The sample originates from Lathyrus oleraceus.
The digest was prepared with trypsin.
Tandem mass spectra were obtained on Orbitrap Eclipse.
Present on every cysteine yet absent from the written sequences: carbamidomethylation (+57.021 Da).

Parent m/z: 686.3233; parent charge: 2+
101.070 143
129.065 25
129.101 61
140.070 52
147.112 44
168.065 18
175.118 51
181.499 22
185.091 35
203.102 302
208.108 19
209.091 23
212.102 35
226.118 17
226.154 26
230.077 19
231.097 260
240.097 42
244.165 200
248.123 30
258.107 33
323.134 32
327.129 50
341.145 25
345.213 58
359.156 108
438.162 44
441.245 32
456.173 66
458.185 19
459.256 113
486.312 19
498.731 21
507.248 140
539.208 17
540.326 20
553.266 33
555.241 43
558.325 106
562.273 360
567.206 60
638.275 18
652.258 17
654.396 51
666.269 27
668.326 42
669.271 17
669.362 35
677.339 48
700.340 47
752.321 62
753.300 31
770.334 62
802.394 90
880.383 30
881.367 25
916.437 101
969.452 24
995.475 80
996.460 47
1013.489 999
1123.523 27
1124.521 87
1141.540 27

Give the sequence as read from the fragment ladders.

The neutral mass calculated from the precursor m/z 686.3233 and charge 2+ is 1370.632 Da.

The y-ion series, read from the C-terminus, with a start of 19.018 (water plus a proton):
y1 147.112: +128.094 = K
y2 244.165: +97.053 = P
y3 345.213: +101.048 = T
y4 459.256: +114.043 = N
y5 558.325: +99.069 = V
y7 802.394: +244.069 = a mass that would fit D + E, or M(+15.99) + P
y8 916.437: +114.043 = N
y9 1013.489: +97.052 = P
y10 1141.540: +128.051 = Q
Step from the last y ion to MH+: 230.10 = a mass that would fit E + T, or M + V

b fragments, read from the N-terminus, starting with one proton (1.007):
b2 231.097: +230.090 = a mass that would fit E + T, or M + V
b3 359.156: +128.059 = Q

Result: <230.090>QPN<244.069>VNTPK, incomplete where a mass is shown.

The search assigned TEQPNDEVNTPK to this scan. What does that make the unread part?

TE accounts for the 230.090 gap (calc. 230.090).
DE accounts for the 244.069 gap (calc. 244.070).
Peptide mass: 1370.631 Da (calculated).

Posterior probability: 99%
Fragment assignments: 1013.489 (y9); 562.273 (y10-18(2+)); 203.102 (a2); 231.097 (b2); 244.165 (y2); 101.070 (immonium Q); 507.248 (y9(2+)); 459.256 (y4); 359.156 (b3); 558.325 (y5); 916.437 (y8); 802.394 (y7); 1124.521 (y10-17); 995.475 (y9-18); 456.173 (int. PNDE); 129.101 (y1-18); 345.213 (y3); 327.129 (int. PND); 996.460 (y9-17); 147.112 (y1); 555.241 (int. PNDEV); 240.097 (int. EQ-18); 669.362 (y6-18); 212.102 (int. PN); 258.107 (int. EQ); 441.245 (y4-18); 1141.540 (y10); 226.154 (y2-18); 341.145 (b3-18); 498.731 (y9-17(2+)); 230.077 (int. ND); 458.185 (int. NDEV); 226.118 (int. QP)